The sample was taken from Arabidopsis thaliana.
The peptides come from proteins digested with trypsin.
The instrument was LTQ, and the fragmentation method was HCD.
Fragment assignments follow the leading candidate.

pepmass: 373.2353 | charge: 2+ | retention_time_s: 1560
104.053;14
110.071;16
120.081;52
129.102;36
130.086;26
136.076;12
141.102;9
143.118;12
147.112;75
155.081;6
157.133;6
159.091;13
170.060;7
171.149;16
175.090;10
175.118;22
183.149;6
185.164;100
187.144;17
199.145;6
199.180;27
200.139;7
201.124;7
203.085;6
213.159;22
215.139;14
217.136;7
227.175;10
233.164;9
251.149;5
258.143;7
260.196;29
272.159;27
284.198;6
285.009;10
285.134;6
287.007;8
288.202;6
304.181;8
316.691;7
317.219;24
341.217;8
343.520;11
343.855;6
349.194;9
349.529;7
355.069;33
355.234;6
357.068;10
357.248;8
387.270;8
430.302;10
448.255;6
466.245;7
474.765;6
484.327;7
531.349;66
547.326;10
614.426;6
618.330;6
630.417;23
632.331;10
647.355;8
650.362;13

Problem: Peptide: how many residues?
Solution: Number of residues: 7.

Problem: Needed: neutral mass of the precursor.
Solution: (m/z − 1.00728) × 2 = 744.456 Da.

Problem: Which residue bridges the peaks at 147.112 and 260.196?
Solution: It works out to 113.084, which fits leucine or isoleucine (L/I) (residue mass 113.084).

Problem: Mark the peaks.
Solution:
* 147.112 = y1
* 260.196 = y2
* 614.426 = y6
* 203.085 = b2
* 129.102 = y1-H2O
* 130.086 = y1-NH3
* 175.090 = a2
* 104.053 = imm. M

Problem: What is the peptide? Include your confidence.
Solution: MAVIALK (0.95)